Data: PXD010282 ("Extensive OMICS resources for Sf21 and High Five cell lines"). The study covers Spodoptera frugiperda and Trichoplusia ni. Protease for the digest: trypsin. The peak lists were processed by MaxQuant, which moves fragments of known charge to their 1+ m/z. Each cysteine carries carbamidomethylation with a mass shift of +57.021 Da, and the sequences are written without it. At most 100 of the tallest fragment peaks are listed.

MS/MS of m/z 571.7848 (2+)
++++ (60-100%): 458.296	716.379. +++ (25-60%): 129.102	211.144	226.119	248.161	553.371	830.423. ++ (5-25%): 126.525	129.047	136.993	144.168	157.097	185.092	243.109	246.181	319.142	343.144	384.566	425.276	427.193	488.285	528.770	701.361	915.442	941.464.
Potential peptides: {"SPQNPMNQKV": 0.99}
PTMs: none
Elemental formula: C47H79N15O16S
Mass error: +0.0 ppm
Matched intensity: 38%
Bond coverage: 5 of 9
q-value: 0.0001
Source protein: Coiled-coil domain-containing protein 124 isoform X1 (LOC113496669, A0A7E5VU16)
Residues: 203-212
Order taken from the database: S1-P2, P5-M6, N7-Q8, K9-V10
Peak annotations:
246.18 → y2
488.29 → y4
716.38 → y6
830.42 → y7
185.09 → b2
427.19 → b4
941.46 → y8-NH3
157.10 → a2
343.14 → internal NPM